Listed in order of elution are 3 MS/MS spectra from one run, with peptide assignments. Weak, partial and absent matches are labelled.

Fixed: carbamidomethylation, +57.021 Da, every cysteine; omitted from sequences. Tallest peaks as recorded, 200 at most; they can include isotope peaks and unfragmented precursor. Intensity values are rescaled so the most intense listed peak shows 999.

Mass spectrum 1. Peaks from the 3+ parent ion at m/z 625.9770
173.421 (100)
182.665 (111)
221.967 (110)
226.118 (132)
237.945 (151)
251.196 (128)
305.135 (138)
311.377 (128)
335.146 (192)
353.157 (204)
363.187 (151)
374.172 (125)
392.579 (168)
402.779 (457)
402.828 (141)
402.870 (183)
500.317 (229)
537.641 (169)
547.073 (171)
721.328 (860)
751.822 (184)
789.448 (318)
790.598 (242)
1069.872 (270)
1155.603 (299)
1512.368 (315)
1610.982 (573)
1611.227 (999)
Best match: HSQPAAEPGPDTTSPQKK (60%); other (40%)
Marked peaks:
335.146 → b3-H2O
353.157 → b3
500.317 → y4
721.328 → b7
789.448 → y7
1155.603 → y11

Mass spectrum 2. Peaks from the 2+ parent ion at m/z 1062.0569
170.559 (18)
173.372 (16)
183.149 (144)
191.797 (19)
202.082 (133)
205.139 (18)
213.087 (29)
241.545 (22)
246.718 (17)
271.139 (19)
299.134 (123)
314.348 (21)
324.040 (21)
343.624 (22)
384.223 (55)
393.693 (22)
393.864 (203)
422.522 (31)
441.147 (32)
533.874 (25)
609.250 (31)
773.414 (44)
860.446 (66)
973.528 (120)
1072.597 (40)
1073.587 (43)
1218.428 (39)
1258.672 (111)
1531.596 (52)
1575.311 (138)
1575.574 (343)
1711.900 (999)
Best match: SNPIPDIQWVISSPITAER (90%)
Marked peaks:
202.082 → b2
213.087 → int. PD
271.139 → a3
299.134 → b3
773.414 → y7
860.446 → y8
973.528 → y9
1072.597 → y10
1258.672 → y11
1711.900 → y15

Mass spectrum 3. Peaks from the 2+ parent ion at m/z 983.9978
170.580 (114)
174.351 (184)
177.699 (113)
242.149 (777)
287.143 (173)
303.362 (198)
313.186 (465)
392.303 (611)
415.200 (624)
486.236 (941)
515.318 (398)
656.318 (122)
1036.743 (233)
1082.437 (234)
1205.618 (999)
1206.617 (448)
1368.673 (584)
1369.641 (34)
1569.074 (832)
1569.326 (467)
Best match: [Acetyl]-MLQAIYPYEGPFPGTLK (90%)
Marked peaks:
242.149 → int. LQ
287.143 → b2
313.186 → int. LQA
415.200 → b3
486.236 → b4
515.318 → y5
1205.618 → y11
1206.617 → y11 13C
1368.673 → y12

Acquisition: Organism: Schistosoma mansoni. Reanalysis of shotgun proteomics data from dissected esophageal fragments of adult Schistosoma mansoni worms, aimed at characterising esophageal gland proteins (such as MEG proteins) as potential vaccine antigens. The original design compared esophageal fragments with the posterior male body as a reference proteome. Experimental condition: material: esophageal fragment of adult worm; time: adult, 45 days after mouse infection. The protease here was trypsin. For these measurements the instrument was Q Exactive HF.